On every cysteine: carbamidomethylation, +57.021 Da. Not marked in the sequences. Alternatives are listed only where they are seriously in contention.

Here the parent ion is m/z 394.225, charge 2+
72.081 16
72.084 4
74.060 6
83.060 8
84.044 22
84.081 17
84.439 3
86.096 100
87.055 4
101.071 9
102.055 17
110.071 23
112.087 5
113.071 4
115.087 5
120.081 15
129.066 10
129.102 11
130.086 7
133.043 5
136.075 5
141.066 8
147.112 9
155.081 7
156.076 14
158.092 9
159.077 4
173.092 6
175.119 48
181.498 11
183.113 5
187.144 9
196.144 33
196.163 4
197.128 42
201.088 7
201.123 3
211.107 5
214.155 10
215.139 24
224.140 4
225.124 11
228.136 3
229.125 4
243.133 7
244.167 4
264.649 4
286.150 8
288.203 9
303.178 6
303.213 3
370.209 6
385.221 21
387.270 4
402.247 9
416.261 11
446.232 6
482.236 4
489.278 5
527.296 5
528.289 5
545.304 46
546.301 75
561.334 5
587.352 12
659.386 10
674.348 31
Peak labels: 84.044 -> imm(Q-NH3); 86.096 -> imm(L/I); 87.055 -> imm(N); 101.071 -> a1; 112.087 -> imm(R-NH3); 158.092 -> y1-NH3; 175.119 -> y1; 214.155 -> a2; 224.140 -> b2-H2O; 225.124 -> b2-NH3; 264.649 -> y5-H2O²⁺; 288.203 -> y2; 385.221 -> precursor-H2O²⁺; 402.247 -> y3; 482.236 -> b5-H2O; 489.278 -> y4; 528.289 -> y5-H2O; 546.301 -> y5; 659.386 -> y6
Possible peptides:
* QLGSNLR | 0.99
PTMs: none; Chemical formula: C32H58N12O11; Theoretical neutral mass: 786.4348 Da; Share of listed intensity explained: 42%; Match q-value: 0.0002; Protein: non-specific serine/threonine protein kinase (ROP37, A0A125YK14); Species: Toxoplasma gondii; Neutral mass: 786.435 Da

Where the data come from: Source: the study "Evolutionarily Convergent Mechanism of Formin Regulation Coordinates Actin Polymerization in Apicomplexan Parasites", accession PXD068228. organism=Toxoplasma gondii ME49. Sample details: strain: ME49; extract: in-gel tryptic digest. For digestion, trypsin was used. Source instrument: Orbitrap Eclipse.